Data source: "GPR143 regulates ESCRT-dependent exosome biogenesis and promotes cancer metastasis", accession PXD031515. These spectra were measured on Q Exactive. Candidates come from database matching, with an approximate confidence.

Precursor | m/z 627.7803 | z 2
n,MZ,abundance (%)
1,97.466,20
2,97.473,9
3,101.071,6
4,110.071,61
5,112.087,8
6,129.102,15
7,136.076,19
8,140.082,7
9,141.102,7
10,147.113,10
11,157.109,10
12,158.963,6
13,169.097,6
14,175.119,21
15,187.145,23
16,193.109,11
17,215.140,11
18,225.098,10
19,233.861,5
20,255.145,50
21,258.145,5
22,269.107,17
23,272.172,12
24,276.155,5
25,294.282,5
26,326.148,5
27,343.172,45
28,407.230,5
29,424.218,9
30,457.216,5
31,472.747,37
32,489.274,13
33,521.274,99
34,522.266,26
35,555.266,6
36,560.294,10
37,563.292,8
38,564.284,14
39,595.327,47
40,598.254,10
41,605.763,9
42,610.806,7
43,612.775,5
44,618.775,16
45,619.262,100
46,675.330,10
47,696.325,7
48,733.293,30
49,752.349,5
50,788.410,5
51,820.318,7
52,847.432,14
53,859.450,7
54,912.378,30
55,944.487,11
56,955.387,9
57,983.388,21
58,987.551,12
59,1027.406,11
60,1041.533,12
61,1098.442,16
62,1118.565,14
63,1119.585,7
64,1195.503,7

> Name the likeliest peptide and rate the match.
{"RADC[+57.0215]TESYPR": "confident, 99%"}

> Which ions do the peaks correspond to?
112.087  R-NH3 immonium
136.076  Y immonium
157.109  y(1)-H2O
175.119  y(1)
255.145  y(2)-NH3
272.172  y(2)
326.148  y(5)^2
343.172  b(3)
522.266  y(4)
618.775  prec-H2O^2
619.262  prec-NH3^2
733.293  b(6)
752.349  y(6)
820.318  b(7)
912.378  y(7)
955.387  a(8)
983.388  b(8)
1027.406  y(8)
1098.442  y(9)

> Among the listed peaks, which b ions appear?
b3, b6, b7 and b8.

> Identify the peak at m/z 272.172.
The signal at m/z 272.172 is annotated y(2): the last 2 residues (PR), charge 1+.

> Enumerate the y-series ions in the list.
y1, y2, y4, y5, y6, y7, y8 and y9.

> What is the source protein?
Tetratricopeptide repeat protein 17 (TTC17, Q96AE7), residues 503 to 512.